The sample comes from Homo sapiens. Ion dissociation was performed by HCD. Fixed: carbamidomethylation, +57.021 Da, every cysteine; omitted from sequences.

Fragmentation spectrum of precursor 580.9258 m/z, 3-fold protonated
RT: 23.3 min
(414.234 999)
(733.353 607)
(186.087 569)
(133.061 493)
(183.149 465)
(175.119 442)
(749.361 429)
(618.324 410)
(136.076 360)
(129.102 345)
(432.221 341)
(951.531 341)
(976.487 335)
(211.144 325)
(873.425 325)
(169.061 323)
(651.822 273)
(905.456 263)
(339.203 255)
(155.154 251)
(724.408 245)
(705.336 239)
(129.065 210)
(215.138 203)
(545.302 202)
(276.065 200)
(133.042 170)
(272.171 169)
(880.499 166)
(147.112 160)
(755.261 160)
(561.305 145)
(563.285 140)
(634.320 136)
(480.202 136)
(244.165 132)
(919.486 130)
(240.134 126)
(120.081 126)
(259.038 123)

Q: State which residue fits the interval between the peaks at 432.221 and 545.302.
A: Observed difference: 113.081. Matching residue: leucine or isoleucine (L/I). Residue mass: 113.084.

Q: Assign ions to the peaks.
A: y(1) (175.119) | y(4) (432.221) | y(5) (545.302) | y(6) (705.336) | y(8) (873.425) | y(11)^2+ (651.822) | y(12)^2+ (733.353) | b(2) (276.065) | b(5) (755.261) | internal YCR (480.202) | imm. C(cam) (133.042) | imm. Y (136.076)

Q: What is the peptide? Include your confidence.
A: DCYCRIPACIAGER, confident, 99%

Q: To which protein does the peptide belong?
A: Neutrophil defensin 3 (DEFA3, P59666), residues 65 to 78.

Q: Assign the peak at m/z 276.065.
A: mz=276.065; ion=b(2); description=the first 2 residues (DC), charge 1+

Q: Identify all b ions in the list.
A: b2 and b5.